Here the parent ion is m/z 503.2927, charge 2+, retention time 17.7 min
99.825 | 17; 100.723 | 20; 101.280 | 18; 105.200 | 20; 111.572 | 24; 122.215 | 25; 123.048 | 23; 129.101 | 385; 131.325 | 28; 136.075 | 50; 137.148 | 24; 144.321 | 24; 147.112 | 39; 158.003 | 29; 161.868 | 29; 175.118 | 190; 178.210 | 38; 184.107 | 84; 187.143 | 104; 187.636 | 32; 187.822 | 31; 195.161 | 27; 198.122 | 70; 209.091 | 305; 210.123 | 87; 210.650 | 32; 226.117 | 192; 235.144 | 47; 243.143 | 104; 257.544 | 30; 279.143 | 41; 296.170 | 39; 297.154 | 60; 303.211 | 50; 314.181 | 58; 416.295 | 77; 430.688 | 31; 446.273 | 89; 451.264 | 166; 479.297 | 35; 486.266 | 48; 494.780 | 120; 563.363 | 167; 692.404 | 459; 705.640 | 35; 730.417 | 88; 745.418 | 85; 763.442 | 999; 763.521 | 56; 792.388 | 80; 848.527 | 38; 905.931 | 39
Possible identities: {"NKAEFIKR": 0.99}
Modified residues: none
Theoretical neutral mass: 1004.5767 Da
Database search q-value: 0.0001
Species: Flavobacterium johnsoniae
Measured neutral mass: 1004.571 Da
Order not shown by the fragments: none
Fragment annotation: 763.442 -> y(6), 692.404 -> y(5), 226.117 -> b(2)-NH3, 175.118 -> y(1), 563.363 -> y(4), 494.780 -> p-NH3^2, 243.143 -> b(2), 446.273 -> y(7)^2, 416.295 -> y(3), 297.154 -> b(3)-NH3, 314.181 -> b(3), 303.211 -> y(2), 296.170 -> b(3)-H2O

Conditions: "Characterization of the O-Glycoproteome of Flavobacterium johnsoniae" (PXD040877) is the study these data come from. This sample is of Flavobacterium johnsoniae UW101 origin. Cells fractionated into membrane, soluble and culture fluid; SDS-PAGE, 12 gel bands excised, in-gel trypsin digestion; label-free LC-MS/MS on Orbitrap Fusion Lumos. Recorded for this sample: strain: UW101; material: soluble fraction; extract: SDS-PAGE gel bands, trypsin digest. The digest was prepared with trypsin. Mass spectrometer: Orbitrap Fusion Lumos.